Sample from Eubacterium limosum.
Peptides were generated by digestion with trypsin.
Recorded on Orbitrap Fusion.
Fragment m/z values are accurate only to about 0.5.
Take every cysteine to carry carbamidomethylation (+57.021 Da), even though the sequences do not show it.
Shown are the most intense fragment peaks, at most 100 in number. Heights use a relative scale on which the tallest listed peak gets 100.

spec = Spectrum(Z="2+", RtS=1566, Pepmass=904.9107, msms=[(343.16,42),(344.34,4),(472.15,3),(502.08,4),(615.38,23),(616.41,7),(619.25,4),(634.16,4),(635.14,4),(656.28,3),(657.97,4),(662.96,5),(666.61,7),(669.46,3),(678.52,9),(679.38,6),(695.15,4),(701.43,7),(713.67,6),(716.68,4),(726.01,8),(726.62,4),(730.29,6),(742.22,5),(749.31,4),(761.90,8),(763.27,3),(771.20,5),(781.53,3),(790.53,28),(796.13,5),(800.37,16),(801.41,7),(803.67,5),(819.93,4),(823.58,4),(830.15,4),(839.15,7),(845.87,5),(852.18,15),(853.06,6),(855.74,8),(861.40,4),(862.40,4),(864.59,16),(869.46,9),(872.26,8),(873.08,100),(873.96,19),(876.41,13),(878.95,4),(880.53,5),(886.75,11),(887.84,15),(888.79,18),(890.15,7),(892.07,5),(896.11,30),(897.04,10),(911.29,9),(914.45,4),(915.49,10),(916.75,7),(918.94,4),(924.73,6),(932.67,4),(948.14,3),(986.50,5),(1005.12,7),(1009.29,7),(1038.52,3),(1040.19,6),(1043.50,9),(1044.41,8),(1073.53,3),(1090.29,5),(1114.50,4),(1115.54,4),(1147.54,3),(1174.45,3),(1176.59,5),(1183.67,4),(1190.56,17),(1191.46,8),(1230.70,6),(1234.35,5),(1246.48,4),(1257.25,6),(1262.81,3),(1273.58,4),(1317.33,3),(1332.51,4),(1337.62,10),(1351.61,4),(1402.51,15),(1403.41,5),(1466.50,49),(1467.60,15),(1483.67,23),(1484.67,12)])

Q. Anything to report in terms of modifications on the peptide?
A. Yes; oxidation on M5.

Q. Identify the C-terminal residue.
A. Arginine, R.

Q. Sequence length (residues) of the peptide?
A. A total of 16 residues.

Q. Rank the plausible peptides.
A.
- NDEIM[+15.9949]FGADVKDDPAR - confident

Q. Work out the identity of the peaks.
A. 343.16 -> y3 | 472.15 -> b4 | 619.25 -> b5 | 701.43 -> y6 | 726.01 -> y13 2+ | 749.31 -> b6-NH3 | 790.53 -> y14 2+ | 800.37 -> y7 | 801.41 -> y7 isotope | 876.41 -> b8-H2O | 896.11 -> prec-H2O 2+ | 915.49 -> y8 | 986.50 -> y9 | 1009.29 -> b9 | 1043.50 -> y10 | 1190.56 -> y11 | 1191.46 -> y11 isotope | 1337.62 -> y12 | 1351.61 -> b12 | 1466.50 -> b13 | 1467.60 -> b13 isotope